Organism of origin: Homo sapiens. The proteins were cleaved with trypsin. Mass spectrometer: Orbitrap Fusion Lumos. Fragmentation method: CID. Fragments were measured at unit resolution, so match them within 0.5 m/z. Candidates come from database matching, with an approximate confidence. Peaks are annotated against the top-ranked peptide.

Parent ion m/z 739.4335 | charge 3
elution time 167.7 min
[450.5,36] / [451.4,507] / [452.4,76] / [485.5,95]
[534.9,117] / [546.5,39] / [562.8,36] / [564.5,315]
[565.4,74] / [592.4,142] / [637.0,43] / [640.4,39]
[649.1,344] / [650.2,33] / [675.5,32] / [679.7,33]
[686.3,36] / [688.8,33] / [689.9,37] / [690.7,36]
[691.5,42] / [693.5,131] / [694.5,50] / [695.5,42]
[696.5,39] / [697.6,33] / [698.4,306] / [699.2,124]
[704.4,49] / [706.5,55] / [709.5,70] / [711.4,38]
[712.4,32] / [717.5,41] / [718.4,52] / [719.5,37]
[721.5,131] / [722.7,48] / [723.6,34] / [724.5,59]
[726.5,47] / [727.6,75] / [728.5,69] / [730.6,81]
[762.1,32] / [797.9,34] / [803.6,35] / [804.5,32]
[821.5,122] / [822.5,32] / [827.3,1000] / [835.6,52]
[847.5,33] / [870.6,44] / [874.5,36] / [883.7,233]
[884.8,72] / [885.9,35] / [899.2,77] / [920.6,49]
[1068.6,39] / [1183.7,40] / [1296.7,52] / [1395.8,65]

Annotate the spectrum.
451.4 (y1 +K(tmtpro)), 564.5 (y2 +L), 693.5 (y3 +E), 821.5 (y4 +Q), 920.6 (y5 +V), 870.6 (b5), 485.5 (b6(2+) +V), 1068.6 (b7 +V), 534.9 (b7(2+)), 1183.7 (b8 +D), 592.4 (b8(2+)), 1296.7 (b9 +I), 649.1 (b9(2+)), 1395.8 (b10 +V), 698.4 (b10(2+)), 827.3 (b12(2+) +QE), 883.7 (b13(2+) +L), 675.5 (y3-18), 803.6 (y4-18), 452.4 (y1 iso1), 565.4 (y2 iso1), 694.5 (y3 iso1), 822.5 (y4 iso1)

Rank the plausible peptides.
(tmtpro)-SFLAM(ox)VVDIVQELK(tmtpro) (prob. 0.99)

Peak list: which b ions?
b5, b6, b7, b8, b9, b10, b12 and b13.

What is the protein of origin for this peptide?
Pyridoxal kinase (PDXK, O00764), residues 89 to 102.

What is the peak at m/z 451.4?
The m/z 451.4 peak is y1, meaning the last residue (K), charge 1+.

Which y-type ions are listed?
y1, y2, y3, y4 and y5.